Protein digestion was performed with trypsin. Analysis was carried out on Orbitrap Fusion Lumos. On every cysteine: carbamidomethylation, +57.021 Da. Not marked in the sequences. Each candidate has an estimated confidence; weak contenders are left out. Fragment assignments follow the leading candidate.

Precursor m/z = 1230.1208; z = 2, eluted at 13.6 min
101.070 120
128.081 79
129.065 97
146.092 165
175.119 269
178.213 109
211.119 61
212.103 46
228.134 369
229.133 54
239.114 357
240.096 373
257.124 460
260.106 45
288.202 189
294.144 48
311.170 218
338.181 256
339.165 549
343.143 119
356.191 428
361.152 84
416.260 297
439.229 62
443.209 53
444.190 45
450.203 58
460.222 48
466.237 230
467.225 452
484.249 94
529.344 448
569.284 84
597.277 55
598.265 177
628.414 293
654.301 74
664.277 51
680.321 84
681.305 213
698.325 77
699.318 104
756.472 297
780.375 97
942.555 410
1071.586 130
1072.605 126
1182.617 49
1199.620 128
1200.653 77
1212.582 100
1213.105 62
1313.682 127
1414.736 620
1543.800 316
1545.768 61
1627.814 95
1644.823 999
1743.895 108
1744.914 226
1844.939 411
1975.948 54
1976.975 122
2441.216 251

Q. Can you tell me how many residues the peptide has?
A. Its length is 20 residues.

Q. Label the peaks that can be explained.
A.
y1	175.119
y2	288.202
y3	416.260
y4	529.344
y5	628.414
y6	756.472
y7	942.555
y8	1071.586
y10	1313.682
y11	1414.736
y12	1543.800
y13	1644.823
y14	1743.895
y15	1844.939
b2	257.124
b3	356.191
b4	484.249
y9-NH3	1182.617
y13-NH3	1627.814
b2-H2O	239.114
b2-NH3	240.096
b3-H2O	338.181
b3-NH3	339.165
b4-H2O	466.237
b4-NH3	467.225
b5-H2O	597.277
b5-NH3	598.265
b6-H2O	698.325
b6-NH3	699.318
a1	101.070
a2	229.133
internal QV	228.134
internal QM	260.106
internal QMT-H2O	343.143
internal QMT	361.152
internal VQMT	460.222

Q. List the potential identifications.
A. {"QQVQMTVTETNQEWQVLQLR": "almost certain"}

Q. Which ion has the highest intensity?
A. For m/z 1644.823, the assignment is y13: the last 13 residues (TETNQEWQVLQLR), charge 1+.

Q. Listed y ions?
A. y1, y2, y3, y4, y5, y6, y7, y8, y10, y11, y12, y13, y14 and y15.

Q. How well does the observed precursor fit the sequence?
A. The calculated m/z equals 1230.1210; accordingly, the error equals -0.2 ppm.

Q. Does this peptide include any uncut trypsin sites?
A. Count: 0.